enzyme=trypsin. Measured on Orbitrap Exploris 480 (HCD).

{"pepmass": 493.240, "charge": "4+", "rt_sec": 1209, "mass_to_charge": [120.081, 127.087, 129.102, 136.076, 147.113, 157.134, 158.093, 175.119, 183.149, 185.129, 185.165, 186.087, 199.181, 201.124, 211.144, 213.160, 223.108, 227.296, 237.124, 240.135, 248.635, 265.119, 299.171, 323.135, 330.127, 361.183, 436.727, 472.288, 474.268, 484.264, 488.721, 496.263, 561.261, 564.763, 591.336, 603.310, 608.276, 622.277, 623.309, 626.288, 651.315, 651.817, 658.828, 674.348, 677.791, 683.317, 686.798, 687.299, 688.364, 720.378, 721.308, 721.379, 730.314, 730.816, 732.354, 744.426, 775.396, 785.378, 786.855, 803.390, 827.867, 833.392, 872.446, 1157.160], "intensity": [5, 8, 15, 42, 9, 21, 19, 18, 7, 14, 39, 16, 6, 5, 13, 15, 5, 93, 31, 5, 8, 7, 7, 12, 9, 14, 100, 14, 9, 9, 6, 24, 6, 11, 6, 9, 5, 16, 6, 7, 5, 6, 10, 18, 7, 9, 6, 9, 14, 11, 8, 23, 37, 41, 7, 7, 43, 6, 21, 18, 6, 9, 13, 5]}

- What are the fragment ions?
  [(136.08, "immonium Y"), (158.09, "y1-NH3"), (175.12, "y1"), (185.17, "a2"), (213.16, "b2"), (248.64, "y4++"), (299.17, "int. NAL"), (496.26, "y4"), (564.76, "y10++"), (622.28, "y11++"), (677.79, "y12-H2O++"), (686.80, "y12++"), (687.30, "y12++ isotope"), (721.31, "y13-H2O++"), (730.31, "y13++"), (730.82, "y13++ isotope"), (786.86, "y14++"), (833.39, "y7")]

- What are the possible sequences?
  LVNALSEDTGHSSYPSHR
Assignment confidence: 99%
Probably mixed in: LPSSEPLSR, 2+, precursor 493.27. Ions: b2 211.14, y4 472.29, y6 688.36, y7 775.40, y8 872.45